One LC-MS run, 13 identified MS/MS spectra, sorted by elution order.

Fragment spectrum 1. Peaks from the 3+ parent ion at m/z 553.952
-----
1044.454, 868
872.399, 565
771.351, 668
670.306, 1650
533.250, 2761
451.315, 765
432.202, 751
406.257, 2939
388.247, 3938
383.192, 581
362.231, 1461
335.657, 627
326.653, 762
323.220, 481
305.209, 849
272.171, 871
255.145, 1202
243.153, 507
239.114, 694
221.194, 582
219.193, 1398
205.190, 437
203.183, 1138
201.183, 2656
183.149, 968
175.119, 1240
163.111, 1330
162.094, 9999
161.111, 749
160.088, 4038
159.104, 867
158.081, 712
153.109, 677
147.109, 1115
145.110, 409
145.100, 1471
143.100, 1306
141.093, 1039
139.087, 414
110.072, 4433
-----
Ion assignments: {"175.119": "y_1 +R", "272.171": "y_2 +P", "432.202": "y_3 +C[+57.0215]", "533.250": "y_4 +T", "670.306": "y_5 +H", "335.657": "y_5^2+", "771.351": "y_6 +T", "872.399": "y_7 +T", "1044.454": "y_9 +GD", "406.257": "b_1 +[+304.2054]-T", "255.145": "y_2-NH3", "326.653": "y_5-H2O^2+", "383.192": "int. PLGD", "110.072": "imm(H)"}
Best candidate: [+304.2054]-TPLGDTTHTC[+57.0215]PR (firm)

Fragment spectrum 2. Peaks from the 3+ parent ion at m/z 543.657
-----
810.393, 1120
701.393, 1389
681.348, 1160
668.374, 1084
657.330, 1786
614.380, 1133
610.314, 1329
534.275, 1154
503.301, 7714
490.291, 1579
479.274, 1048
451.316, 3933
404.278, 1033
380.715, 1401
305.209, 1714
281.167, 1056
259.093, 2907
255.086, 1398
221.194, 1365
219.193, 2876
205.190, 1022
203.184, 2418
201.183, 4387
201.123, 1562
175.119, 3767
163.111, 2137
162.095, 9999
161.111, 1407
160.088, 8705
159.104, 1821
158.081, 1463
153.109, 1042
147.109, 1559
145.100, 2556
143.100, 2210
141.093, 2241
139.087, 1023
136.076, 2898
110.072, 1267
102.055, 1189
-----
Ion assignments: {"451.316": "y_1 +K[+304.2054]", "614.380": "y_2 +Y", "490.291": "b_2 +[+304.2054]-AN", "136.076": "imm(Y)"}
Best candidate: [+304.2054]-ANAQAAALYK[+304.2054] (good)

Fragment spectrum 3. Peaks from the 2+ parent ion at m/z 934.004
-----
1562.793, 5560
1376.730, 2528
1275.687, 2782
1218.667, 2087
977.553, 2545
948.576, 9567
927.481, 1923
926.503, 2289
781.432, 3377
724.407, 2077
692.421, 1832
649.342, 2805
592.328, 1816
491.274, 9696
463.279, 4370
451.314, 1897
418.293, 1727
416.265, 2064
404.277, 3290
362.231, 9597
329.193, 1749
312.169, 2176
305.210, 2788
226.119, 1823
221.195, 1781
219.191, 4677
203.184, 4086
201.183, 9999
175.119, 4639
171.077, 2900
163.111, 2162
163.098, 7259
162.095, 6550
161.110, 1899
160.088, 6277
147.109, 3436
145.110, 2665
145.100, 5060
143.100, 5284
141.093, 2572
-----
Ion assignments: {"175.119": "y_1 +R", "329.193": "y_3 +GP", "724.407": "y_8", "781.432": "y_9 +G", "977.553": "y_11 +PV", "1218.667": "y_14 +PSG", "1275.687": "y_15 +G", "1376.730": "y_16 +T", "362.231": "b_1 +[+304.2054]-G", "491.274": "b_2 +E", "592.328": "b_3 +T", "649.342": "b_4 +G", "312.169": "y_3-NH3", "463.279": "a_2", "226.119": "int. GPA", "305.210": "whole tag"}
Best candidate: [+304.2054]-GETGPSGPVGPAGAVGPR (firm)

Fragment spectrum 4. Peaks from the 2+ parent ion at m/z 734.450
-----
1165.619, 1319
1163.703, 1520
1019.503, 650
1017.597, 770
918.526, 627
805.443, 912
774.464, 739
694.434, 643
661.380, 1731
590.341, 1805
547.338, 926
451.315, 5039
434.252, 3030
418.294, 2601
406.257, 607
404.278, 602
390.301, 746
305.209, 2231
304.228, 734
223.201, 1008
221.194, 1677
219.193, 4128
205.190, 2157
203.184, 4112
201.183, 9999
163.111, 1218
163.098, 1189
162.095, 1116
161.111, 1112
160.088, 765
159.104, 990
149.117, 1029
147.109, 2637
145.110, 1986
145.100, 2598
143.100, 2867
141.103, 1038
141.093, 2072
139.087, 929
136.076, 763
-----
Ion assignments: {"451.315": "y_1 +K[+304.2054]", "694.434": "y_4 +TAA", "434.252": "b_1 +[+304.2054]-E", "547.338": "b_2 +L", "661.380": "b_3 +N", "774.464": "b_4 +I", "1017.597": "b_7 +TAA", "406.257": "a_1", "305.209": "whole tag"}
Best candidate: [+304.2054]-ELNITAAK[+304.2054] (firm)

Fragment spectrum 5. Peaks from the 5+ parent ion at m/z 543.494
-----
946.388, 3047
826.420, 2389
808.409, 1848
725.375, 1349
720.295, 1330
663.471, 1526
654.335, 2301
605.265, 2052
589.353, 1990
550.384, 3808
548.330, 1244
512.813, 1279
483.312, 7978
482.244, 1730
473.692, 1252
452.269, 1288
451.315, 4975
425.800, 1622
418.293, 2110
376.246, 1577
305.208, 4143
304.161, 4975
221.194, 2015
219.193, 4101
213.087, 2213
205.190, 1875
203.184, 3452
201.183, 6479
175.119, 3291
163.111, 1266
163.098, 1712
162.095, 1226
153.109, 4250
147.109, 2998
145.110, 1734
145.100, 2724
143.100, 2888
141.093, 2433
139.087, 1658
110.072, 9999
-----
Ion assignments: {"175.119": "y_1 +R", "304.161": "y_2 +E", "605.265": "y_4 +WD", "720.295": "y_5 +D", "946.388": "y_7 +PE", "473.692": "y_7^2+", "418.293": "b_1 +[+304.2054]-I", "425.800": "b_2^2+ +K[+304.2054]", "483.312": "b_3^2+ +D", "589.353": "b_5^2+ +PD"}
Best candidate: [+304.2054]-IK[+304.2054]DPDASK[+304.2054]PEDWDER (firm)

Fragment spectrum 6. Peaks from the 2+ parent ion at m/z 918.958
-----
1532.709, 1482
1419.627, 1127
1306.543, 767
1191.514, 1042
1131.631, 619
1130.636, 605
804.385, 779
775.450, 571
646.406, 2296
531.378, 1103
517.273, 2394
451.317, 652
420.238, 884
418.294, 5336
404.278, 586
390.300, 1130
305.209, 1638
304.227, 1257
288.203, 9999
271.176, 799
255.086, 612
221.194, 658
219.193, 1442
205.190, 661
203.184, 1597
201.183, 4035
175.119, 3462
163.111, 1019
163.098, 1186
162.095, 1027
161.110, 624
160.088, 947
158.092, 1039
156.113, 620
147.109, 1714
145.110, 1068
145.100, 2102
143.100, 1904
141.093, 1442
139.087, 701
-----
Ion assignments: {"175.119": "y_1 +R", "288.203": "y_2 +L", "517.273": "y_4 +ND", "804.385": "y_7 +ATD", "1191.514": "y_10 +EEE", "1306.543": "y_11 +D", "1419.627": "y_12 +L", "418.294": "b_1 +[+304.2054]-L", "531.378": "b_2 +L", "646.406": "b_3 +D", "775.450": "b_4 +E", "158.092": "y_1-NH3", "271.176": "y_2-NH3", "390.300": "a_1"}
Best candidate: [+304.2054]-LLDEEEATDNDLR (firm)

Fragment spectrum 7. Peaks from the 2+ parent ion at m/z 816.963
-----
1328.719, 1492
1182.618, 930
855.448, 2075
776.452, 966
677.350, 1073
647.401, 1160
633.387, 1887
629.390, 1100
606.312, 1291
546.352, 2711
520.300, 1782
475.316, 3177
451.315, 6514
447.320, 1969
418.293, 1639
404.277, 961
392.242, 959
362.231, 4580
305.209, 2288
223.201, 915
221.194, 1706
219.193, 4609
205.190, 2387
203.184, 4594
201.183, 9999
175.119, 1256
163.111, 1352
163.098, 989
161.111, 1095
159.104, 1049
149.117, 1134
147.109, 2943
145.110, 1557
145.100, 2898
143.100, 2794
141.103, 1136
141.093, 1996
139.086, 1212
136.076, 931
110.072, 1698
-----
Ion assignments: {"451.315": "y_1 +K[+304.2054]", "362.231": "b_1 +[+304.2054]-G", "475.316": "b_2 +L", "546.352": "b_3 +A", "647.401": "b_4 +T", "1182.618": "b_8", "629.390": "b_4-H2O", "776.452": "b_5-H2O", "447.320": "a_2", "305.209": "whole tag"}
Best candidate: [+304.2054]-GLATFC[+57.0215]LDK[+304.2054] (firm)

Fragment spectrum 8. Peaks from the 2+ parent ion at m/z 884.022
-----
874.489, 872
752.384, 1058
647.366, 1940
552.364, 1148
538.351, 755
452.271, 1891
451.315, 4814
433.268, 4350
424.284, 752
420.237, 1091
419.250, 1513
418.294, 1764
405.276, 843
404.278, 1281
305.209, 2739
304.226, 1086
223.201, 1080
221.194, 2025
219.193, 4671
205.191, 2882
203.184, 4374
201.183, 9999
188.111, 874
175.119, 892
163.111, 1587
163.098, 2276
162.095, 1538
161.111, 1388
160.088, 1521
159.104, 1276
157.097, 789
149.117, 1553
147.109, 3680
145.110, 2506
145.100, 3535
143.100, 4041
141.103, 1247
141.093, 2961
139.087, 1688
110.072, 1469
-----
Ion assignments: {"451.315": "y_1 +K[+304.2054]", "552.364": "y_2 +T", "419.250": "b_1 +[+304.2054]-N", "647.366": "b_3 +LD", "874.489": "b_5 +VQ", "305.209": "whole tag"}
Best candidate: [+304.2054]-NLDVQLLDTK[+304.2054] (good)

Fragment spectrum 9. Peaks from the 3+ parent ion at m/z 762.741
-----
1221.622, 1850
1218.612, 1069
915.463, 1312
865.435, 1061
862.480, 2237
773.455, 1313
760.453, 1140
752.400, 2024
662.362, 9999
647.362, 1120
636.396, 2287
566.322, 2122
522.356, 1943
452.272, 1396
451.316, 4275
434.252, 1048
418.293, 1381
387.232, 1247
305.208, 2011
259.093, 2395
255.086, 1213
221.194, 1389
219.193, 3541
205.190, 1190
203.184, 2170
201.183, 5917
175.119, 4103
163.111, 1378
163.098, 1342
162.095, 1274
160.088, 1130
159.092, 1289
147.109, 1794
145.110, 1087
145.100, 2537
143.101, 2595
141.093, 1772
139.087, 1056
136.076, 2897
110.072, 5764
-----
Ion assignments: {"451.316": "y_1 +K[+304.2054]", "522.356": "y_2 +A", "636.396": "y_3 +N", "773.455": "y_4 +H", "387.232": "y_4^2+", "566.322": "b_2 +[+304.2054]-FN", "752.400": "b_3 +W", "915.463": "b_4 +Y", "110.072": "imm(H)", "136.076": "imm(Y)", "159.092": "imm(W)"}
Best candidate: [+304.2054]-FNWYVDGVEVHNAK[+304.2054] (firm)

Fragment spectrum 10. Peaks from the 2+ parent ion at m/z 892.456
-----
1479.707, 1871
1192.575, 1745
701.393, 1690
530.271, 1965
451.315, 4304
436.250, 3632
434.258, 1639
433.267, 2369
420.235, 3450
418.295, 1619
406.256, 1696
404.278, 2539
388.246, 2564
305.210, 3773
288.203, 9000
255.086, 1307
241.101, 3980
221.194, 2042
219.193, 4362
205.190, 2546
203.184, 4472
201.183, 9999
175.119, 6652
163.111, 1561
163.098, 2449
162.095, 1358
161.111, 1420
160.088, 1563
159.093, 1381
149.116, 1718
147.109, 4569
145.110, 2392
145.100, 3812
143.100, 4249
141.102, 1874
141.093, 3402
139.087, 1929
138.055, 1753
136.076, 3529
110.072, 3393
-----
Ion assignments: {"175.119": "y_1 +R", "288.203": "y_2 +L", "1192.575": "y_10", "406.256": "b_1 +[+304.2054]-T", "1479.707": "b_10-NH3", "159.093": "imm(W)"}
Best candidate: [+304.2054]-TWGPEQVC[+57.0215]SFLR (good)

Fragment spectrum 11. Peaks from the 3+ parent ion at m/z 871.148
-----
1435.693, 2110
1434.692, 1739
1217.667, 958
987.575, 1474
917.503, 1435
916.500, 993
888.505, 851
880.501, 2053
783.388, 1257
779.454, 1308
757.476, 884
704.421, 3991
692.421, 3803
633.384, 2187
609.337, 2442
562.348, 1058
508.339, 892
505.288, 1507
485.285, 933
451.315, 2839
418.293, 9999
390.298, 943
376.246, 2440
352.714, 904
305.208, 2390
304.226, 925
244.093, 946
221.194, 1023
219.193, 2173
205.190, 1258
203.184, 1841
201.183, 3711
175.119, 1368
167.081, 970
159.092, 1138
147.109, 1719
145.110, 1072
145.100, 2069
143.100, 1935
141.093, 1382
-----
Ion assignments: {"451.315": "y_1 +K[+304.2054]", "1217.667": "y_8", "609.337": "y_8^2+", "562.348": "b_3 +[+304.2054]-GTV", "633.384": "b_4 +A", "704.421": "b_5 +A", "888.505": "b_7 +PS", "987.575": "b_8 +V"}
Best candidate: [+304.2054]-GTVAAPSVFIFPPSDEQLK[+304.2054] (good)

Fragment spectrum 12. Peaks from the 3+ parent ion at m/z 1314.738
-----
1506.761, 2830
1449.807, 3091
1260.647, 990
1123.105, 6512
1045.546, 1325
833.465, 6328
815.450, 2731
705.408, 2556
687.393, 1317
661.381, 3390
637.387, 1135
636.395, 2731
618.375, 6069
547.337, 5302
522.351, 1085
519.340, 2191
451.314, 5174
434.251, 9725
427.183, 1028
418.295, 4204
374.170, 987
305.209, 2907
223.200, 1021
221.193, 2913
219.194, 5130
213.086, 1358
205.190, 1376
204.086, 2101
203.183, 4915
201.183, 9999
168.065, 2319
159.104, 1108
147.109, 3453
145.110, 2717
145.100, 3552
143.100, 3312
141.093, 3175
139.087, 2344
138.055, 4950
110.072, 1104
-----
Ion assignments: {"451.314": "y_1 +K[+304.2054]", "522.351": "y_2 +A", "636.395": "y_3 +N", "1449.807": "y_10", "434.251": "b_1 +[+304.2054]-E", "547.337": "b_2 +L", "618.375": "b_3 +A", "705.408": "b_4 +S", "833.465": "b_5 +Q", "1045.546": "b_7 +PD", "687.393": "b_4-H2O", "815.450": "b_5-H2O", "519.340": "a_2", "374.170": "int. PEF", "427.183": "int. PDVD", "305.209": "whole tag"}
Best candidate: [+304.2054]-ELASQPDVDGFLVGGASLK[+304.2054]PEFVDIINAK[+304.2054] (good)

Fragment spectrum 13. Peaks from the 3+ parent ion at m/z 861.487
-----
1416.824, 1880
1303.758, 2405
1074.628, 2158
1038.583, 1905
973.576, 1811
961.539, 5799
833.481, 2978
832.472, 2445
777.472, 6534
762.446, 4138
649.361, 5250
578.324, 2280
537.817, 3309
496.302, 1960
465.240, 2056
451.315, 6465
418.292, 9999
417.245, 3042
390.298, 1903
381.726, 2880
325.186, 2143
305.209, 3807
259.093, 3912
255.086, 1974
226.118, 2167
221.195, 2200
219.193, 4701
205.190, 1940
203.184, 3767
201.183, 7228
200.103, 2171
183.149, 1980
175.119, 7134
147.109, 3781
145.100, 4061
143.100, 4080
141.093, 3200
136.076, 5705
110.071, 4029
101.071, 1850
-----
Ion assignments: {"175.119": "y_1 +R", "496.302": "y_4 +AIH", "777.472": "y_7 +PAI", "1038.583": "y_9 +NF", "465.240": "b_1 +[+304.2054]-C[+57.0215]", "578.324": "b_2 +I", "649.361": "b_3 +A", "762.446": "b_4 +L", "833.481": "b_5 +A", "961.539": "b_6 +Q", "1074.628": "b_7 +L", "101.071": "imm(Q)", "110.071": "imm(H)", "305.209": "whole tag"}
Best candidate: [+304.2054]-C[+57.0215]IALAQLLVEQNFPAIAIHR isolated at M+1 (good)

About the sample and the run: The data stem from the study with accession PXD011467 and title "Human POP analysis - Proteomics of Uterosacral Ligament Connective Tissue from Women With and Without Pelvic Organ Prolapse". In terms of species, the sample is from Homo sapiens. Recorded for this sample: material: uterosacral ligament connective tissue. Protease: trypsin. Instrument of acquisition: Q Exactive.